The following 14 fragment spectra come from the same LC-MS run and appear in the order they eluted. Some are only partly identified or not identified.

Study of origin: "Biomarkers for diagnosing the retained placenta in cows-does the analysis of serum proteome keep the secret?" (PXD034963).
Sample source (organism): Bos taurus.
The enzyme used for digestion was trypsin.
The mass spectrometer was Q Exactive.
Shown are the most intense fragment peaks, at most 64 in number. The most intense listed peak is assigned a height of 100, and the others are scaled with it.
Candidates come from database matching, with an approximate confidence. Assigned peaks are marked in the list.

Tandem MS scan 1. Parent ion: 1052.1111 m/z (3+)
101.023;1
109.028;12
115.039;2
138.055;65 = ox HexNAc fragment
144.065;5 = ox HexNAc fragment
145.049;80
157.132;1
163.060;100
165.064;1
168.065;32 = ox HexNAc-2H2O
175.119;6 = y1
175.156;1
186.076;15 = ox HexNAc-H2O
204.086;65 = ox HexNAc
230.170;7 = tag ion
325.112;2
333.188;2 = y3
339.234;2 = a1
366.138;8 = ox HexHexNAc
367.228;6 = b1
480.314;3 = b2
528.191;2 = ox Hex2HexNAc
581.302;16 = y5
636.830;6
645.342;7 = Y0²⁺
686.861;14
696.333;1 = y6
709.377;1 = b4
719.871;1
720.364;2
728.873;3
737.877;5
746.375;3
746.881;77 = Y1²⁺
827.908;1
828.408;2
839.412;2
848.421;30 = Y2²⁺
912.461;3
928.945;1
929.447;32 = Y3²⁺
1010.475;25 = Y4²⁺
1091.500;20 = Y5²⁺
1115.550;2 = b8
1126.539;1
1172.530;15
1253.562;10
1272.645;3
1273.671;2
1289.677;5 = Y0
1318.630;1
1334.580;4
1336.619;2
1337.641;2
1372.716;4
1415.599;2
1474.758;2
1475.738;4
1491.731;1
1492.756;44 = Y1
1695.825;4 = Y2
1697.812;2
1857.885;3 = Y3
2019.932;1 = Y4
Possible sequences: {"[+229.1629]-HLN[+1864.6342]DTFSAR": "highly likely"}
Share of listed intensity explained: 62%
Backbone bonds with an ion: 6 of 8
Neutral mass: 3153.311 Da

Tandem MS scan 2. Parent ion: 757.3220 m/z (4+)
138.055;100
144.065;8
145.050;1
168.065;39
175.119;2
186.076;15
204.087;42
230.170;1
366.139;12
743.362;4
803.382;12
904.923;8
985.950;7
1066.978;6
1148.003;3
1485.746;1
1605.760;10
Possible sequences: no reliable match
Neutral mass: 3025.259 Da

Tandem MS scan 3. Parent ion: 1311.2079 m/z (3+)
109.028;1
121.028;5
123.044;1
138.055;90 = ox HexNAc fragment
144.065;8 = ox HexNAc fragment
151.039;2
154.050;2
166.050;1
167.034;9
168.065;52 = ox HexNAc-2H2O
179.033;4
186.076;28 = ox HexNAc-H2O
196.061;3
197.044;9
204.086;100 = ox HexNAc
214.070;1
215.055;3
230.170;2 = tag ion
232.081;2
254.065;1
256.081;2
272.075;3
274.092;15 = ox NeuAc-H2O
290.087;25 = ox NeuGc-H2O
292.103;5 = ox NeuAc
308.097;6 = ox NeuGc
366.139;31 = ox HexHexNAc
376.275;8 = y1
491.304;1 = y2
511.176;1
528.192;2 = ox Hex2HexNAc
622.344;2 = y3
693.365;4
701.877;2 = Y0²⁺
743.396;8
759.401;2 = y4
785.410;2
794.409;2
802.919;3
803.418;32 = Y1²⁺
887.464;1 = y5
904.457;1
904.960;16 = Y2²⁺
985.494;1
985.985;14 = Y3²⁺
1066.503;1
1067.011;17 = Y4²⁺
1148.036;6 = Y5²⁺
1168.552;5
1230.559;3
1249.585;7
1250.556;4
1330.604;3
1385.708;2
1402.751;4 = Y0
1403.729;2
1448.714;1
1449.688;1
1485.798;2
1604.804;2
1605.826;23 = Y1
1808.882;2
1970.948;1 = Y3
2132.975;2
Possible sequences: {"[+229.1629]-N[+2527.8577]ATQHMDK[+229.1629] picked at isotope +1": "highly likely"}
Share of listed intensity explained: 82%
Backbone bonds with an ion: 5 of 7
Species: Bos taurus
Neutral mass: 3930.602 Da (M+1 peak)

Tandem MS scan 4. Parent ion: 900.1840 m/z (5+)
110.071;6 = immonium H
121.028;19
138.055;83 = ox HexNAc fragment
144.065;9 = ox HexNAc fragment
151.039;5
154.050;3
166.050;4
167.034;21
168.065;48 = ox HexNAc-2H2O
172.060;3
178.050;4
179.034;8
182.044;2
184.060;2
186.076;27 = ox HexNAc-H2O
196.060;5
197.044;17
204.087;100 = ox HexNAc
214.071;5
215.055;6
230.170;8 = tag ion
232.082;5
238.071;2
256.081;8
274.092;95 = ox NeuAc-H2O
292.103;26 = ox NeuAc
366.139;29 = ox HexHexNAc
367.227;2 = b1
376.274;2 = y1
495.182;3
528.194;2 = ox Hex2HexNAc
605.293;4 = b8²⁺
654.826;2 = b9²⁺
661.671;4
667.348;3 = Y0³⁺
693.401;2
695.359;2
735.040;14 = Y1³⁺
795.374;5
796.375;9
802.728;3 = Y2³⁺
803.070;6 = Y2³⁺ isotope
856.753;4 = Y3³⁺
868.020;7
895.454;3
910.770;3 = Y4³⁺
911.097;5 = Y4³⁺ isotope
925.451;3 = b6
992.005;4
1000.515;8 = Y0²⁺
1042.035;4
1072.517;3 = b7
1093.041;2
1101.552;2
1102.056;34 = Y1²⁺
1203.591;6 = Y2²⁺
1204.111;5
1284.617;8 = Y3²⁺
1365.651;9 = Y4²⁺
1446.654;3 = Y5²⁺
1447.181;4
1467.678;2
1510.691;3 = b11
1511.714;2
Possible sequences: {"[+229.1629]-HTEQAEFHVSDN[+2495.8679]K[+229.1629] picked at isotope +1": "highly likely"}
Share of listed intensity explained: 76%
Backbone bonds with an ion: 7 of 12
Neutral mass: 4495.884 Da (M+1 peak)

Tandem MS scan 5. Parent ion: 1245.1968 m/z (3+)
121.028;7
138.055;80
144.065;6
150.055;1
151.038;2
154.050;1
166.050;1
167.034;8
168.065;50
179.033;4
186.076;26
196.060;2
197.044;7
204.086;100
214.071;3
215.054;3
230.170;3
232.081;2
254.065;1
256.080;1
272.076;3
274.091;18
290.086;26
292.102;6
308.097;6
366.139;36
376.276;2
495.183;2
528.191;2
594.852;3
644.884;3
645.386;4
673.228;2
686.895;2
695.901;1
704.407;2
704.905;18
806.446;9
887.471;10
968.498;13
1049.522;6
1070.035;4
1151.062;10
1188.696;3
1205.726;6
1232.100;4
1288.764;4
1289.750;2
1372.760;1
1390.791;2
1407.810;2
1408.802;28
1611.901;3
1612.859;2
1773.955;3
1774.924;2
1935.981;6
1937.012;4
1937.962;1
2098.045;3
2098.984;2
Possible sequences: no peptide assigned
Neutral mass: 3732.569 Da

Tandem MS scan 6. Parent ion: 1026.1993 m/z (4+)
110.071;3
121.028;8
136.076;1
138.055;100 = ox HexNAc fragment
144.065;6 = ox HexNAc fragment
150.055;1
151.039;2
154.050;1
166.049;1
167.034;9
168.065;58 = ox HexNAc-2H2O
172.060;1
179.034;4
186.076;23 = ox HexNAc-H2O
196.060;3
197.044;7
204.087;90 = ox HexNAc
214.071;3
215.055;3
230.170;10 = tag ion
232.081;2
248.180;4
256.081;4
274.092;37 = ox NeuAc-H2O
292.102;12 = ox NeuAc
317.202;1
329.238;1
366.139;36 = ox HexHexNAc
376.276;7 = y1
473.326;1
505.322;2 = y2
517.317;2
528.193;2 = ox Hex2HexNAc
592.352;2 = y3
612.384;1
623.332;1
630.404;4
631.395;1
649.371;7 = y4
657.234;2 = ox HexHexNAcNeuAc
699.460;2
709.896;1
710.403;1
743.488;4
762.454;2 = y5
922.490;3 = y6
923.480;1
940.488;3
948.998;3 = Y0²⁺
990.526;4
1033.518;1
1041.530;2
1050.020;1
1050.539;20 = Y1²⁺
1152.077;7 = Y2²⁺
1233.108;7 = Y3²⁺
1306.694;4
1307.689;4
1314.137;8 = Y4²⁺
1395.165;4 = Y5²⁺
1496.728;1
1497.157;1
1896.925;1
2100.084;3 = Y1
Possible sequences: {"[+229.1629]-N[+2204.7724]SSLC[+57.0215]ALC[+57.0215]IGSEK[+229.1629]": "highly likely"}
Share of listed intensity explained: 81%
Backbone bonds with an ion: 6 of 12
Species: Bos taurus
Neutral mass: 4100.768 Da

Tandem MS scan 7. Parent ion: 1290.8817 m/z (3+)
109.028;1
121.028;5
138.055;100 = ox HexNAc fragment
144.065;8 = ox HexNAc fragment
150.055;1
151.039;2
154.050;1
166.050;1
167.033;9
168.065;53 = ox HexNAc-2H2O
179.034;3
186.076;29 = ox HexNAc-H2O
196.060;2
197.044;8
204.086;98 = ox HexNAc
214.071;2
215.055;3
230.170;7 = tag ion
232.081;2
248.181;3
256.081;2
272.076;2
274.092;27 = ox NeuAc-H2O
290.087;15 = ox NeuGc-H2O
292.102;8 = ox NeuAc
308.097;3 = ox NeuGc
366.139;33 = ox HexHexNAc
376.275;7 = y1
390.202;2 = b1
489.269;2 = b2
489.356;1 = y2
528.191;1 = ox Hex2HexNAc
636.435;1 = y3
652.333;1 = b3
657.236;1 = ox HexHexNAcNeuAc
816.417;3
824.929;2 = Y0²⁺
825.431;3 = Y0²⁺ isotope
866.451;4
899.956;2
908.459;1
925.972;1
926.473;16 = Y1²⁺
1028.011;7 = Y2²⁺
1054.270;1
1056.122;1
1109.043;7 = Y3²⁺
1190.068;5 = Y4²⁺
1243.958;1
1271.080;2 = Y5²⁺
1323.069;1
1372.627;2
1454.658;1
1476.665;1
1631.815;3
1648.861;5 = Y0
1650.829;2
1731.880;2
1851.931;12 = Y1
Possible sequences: {"[+229.1629]-C[+57.0215]VYN[+2220.7674]C[+57.0215]SFIK[+229.1629] picked at isotope +1": "highly likely"}
Share of listed intensity explained: 86%
Backbone bonds with an ion: 6 of 8
Neutral mass: 3869.623 Da (M+1 peak)

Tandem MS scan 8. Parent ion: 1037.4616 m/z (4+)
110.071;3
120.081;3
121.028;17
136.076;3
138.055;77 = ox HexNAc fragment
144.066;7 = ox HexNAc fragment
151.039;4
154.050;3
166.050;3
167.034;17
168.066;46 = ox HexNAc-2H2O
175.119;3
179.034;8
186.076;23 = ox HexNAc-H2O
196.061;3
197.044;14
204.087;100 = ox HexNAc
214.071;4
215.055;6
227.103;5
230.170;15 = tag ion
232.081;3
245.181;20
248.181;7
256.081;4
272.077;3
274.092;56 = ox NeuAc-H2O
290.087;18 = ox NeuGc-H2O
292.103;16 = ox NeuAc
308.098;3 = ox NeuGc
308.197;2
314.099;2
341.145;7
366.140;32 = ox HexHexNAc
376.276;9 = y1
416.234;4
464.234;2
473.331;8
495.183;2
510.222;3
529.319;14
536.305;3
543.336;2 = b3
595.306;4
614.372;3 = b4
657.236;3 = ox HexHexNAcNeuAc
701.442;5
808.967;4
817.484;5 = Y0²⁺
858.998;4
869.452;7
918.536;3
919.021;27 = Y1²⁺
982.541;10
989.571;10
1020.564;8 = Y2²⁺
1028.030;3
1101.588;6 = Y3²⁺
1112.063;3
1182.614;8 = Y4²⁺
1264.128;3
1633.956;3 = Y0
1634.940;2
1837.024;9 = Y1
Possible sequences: {"[+229.1629]-LAEALTTSQN[+2511.8628]K[+229.1629] picked at isotope +1": "highly likely"}
Share of listed intensity explained: 67%
Backbone bonds with an ion: 3 of 10
Species: Bos taurus
Neutral mass: 4145.817 Da (M+1 peak)

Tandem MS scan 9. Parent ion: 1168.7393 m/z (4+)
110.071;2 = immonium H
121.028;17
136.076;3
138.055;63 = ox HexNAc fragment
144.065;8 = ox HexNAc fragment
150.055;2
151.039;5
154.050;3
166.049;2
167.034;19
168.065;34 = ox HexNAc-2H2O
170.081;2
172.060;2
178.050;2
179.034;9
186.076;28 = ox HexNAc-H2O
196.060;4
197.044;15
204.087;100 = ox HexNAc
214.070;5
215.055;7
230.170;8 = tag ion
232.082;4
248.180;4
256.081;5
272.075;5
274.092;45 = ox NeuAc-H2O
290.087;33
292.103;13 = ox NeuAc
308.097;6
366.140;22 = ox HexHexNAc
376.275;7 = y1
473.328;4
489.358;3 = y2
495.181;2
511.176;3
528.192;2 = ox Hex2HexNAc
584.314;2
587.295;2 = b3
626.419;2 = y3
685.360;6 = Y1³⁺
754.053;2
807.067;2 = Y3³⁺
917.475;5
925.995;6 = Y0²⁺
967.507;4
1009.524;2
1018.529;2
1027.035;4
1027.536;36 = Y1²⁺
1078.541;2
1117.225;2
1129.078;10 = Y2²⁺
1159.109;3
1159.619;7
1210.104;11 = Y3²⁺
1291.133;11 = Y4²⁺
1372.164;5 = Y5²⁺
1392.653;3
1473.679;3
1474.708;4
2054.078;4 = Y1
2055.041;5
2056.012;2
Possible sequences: {"[+229.1629]-NENFNFTEHLK[+229.1629] plus an N-glycan near 2821 Da; its composition is open": "highly likely"}
Neutral mass: 4670.928 Da

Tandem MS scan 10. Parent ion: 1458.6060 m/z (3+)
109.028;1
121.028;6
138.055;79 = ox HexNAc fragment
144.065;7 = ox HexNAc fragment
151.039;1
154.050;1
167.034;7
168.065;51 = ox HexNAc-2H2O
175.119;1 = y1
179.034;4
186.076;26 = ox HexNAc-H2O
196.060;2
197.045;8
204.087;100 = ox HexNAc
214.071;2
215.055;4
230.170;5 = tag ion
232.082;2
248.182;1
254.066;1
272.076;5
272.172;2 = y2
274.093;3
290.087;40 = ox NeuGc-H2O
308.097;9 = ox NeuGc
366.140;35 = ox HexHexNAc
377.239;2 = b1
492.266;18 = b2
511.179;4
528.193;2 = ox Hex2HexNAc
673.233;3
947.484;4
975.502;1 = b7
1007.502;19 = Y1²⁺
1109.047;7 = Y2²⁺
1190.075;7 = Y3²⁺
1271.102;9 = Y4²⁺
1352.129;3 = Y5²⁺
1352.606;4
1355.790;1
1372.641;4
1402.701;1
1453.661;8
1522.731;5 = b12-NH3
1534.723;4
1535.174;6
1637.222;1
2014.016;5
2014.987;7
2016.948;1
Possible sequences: {"[+229.1629]-FDPVTGEVN[+2560.8679]STYPR picked at isotope +2": "highly likely"}
Share of listed intensity explained: 81%
Backbone bonds with an ion: 5 of 13
Species: Bos taurus
Neutral mass: 4372.796 Da (M+2 peak)

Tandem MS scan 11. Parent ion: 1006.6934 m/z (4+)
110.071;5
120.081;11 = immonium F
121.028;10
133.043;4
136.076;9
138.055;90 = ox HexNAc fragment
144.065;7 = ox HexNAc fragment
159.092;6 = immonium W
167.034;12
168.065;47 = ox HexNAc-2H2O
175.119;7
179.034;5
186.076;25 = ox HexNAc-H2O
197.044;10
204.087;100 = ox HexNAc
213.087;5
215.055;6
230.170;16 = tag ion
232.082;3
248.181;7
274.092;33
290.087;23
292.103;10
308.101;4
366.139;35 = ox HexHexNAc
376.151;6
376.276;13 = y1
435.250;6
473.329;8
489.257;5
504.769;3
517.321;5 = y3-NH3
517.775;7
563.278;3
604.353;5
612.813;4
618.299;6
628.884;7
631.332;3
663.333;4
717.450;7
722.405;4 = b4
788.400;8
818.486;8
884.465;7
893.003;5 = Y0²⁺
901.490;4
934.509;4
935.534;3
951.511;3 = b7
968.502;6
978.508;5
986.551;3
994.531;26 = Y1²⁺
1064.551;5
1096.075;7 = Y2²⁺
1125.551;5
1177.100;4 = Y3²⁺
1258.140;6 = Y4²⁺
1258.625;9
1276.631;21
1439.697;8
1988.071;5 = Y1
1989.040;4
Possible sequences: {"[+229.1629]-TFMLAASWNGTK[+229.1629], glycosylated (about 2239 Da of glycan, composition uncertain)": "highly likely"}
Neutral mass: 4022.744 Da

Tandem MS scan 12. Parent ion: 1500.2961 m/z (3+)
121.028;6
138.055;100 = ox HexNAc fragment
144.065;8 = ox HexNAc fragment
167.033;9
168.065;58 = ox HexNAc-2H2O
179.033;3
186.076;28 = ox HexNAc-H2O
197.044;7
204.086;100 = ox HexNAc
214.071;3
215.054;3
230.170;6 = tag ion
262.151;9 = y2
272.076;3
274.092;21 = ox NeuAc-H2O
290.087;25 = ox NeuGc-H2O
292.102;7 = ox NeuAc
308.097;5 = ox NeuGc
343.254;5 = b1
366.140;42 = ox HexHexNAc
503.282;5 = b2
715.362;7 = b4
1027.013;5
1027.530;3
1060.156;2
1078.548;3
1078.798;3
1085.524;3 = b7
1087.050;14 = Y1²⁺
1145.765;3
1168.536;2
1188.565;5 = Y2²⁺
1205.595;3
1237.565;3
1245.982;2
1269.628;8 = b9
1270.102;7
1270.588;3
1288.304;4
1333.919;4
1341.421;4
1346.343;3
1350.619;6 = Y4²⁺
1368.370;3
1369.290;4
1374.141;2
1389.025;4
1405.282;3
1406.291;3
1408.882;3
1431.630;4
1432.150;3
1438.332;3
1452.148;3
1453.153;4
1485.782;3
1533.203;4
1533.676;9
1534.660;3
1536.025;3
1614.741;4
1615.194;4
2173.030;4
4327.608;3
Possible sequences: {"[+229.1629]-LC[+57.0215]PDC[+57.0215]PLLAPLN[+2527.8577]DSR picked at isotope +1": "highly likely"}
Share of listed intensity explained: 74%
Backbone bonds with an ion: 6 of 14
Species: Bos taurus
Neutral mass: 4497.866 Da (M+1 peak)

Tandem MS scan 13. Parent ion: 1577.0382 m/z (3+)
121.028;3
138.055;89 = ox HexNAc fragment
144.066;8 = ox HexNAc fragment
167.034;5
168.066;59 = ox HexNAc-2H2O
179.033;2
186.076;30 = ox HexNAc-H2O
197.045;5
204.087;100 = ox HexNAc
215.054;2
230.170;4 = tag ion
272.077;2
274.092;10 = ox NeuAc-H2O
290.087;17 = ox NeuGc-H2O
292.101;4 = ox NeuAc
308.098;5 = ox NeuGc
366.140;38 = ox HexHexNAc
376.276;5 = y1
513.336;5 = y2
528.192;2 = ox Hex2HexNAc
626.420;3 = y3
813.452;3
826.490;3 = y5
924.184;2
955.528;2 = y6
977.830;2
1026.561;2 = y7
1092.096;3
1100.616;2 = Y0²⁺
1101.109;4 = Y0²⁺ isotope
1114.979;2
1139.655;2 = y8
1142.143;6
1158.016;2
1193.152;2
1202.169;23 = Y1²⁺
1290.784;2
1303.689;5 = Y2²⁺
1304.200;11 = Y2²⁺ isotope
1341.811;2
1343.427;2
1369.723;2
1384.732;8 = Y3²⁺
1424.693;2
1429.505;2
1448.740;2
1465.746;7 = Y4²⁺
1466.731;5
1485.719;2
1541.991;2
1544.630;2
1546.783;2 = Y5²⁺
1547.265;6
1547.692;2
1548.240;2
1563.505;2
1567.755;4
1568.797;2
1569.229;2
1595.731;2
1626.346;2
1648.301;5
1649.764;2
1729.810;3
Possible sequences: {"[+229.1629]-GLGFN[+2527.8577]LTELAEAEIHK[+229.1629] picked at isotope +1": "highly likely"}
Share of listed intensity explained: 82%
Backbone bonds with an ion: 7 of 15
Species: Bos taurus
Neutral mass: 4728.093 Da (M+1 peak)

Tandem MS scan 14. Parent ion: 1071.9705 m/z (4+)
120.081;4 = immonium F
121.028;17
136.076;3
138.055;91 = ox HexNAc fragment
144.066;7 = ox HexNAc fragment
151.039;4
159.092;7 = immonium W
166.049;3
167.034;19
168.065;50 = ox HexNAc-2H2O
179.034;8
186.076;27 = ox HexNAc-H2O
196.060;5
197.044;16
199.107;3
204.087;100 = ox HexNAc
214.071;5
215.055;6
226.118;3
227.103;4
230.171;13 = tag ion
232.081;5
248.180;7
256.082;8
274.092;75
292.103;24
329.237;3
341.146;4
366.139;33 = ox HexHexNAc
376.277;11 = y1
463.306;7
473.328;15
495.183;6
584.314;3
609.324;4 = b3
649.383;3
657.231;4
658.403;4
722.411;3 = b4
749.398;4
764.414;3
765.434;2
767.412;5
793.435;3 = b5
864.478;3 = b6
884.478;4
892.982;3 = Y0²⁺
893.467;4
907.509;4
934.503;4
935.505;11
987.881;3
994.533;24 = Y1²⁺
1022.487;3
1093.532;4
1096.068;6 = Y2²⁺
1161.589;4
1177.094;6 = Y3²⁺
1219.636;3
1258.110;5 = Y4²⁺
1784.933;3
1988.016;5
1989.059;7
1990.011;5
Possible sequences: {"[+229.1629]-TFMLAASWNGTK[+229.1629] carrying about 2499 Da of N-glycan of unsettled composition, taking the precursor as the M+1 isotope peak": "highly likely"}
Neutral mass: 4283.853 Da